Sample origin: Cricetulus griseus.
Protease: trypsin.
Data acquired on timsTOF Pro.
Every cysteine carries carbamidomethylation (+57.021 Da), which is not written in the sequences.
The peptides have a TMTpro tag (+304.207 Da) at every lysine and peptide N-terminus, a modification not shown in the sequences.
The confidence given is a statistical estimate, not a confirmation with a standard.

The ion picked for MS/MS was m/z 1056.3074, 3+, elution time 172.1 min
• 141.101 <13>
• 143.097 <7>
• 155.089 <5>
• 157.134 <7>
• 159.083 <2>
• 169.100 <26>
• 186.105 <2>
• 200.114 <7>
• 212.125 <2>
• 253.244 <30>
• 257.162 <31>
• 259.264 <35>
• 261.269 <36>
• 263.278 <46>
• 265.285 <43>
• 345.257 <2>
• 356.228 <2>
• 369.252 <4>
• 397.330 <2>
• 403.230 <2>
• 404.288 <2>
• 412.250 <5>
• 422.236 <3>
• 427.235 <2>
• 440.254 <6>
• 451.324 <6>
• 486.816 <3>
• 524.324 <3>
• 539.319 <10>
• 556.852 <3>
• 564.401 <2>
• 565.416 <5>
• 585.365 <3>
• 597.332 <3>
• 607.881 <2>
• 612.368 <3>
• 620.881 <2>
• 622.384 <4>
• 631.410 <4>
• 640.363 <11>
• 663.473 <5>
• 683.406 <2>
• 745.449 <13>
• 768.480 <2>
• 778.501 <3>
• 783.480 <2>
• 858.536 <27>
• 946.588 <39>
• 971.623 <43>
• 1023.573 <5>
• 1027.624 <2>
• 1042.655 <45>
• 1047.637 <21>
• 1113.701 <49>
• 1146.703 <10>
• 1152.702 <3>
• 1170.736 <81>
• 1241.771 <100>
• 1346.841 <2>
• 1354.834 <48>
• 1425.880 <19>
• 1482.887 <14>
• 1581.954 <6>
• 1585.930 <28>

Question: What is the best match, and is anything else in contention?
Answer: VGGINLLAAGAIAGVPAASLVTPADVIK
Confidence: 99%

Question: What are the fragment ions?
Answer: 369.252 = int(LLAA), 404.288 = b1, 440.254 = int(PAASL), 451.324 = y1, 524.324 = y7²⁺, 539.319 = int(PAASLV), 564.401 = y2, 631.410 = b4, 663.473 = y3, 745.449 = b5, 778.501 = y4, 858.536 = b6, 946.588 = y6, 971.623 = b7, 1027.624 = y19²⁺, 1042.655 = b8, 1047.637 = y7, 1113.701 = b9, 1146.703 = y8, 1152.702 = b10-H2O, 1170.736 = b10, 1241.771 = b11, 1346.841 = y10, 1354.834 = b12, 1425.880 = b13, 1482.887 = b14, 1581.954 = b15, 1585.930 = y13

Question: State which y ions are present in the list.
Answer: y1, y2, y3, y4, y6, y7, y8, y10, y13 and y19.

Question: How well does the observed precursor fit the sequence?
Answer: Using the theoretical m/z of 1056.3068, one obtains an error of +0.6 ppm.